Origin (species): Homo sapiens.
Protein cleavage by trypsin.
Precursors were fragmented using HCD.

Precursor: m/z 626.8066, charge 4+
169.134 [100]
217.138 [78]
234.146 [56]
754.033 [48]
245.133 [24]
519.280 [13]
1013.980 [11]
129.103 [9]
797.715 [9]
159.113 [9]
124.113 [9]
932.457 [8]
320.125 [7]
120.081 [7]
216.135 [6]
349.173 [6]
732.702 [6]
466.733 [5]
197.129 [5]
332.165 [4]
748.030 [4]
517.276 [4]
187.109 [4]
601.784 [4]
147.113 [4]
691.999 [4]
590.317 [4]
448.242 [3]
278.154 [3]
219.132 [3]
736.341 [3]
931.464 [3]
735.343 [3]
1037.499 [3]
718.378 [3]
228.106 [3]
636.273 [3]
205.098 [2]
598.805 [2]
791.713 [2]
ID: LMSVEEELKKDHAEM[Oxidation]QAAVDSK
Est. probability: 0.99
Lower-ranked matches: n/a
Mods: oxidation on M15
Chemical formula: C104H174N28O39S2
Precursor error: +1.5 ppm
Intensity explained: 60%
Bonds covered: 12 of 21
Protein: Disabled homolog 2-interacting protein (DAB2IP, Q5VWQ8)
Protein positions: 1106-1127
Species: Homo sapiens
Observed mass: 2503.197 Da
Order not shown by the fragments: E5-D11, H12-M15
What each peak is: 147.113 = y1, 234.146 = y2, 349.173 = y3, 448.242 = y4, 519.280 = y5, 590.317 = y6, 718.378 = y7, 601.784 = y11^2, 1037.499 = y18^2, 691.999 = y18^3, 754.033 = y20^3, 797.715 = y21^3, 245.133 = b2, 332.165 = b3, 129.103 = y1-H2O, 216.135 = y2-H2O, 217.138 = a2, 159.113 = internal SV-CO, 187.109 = internal SV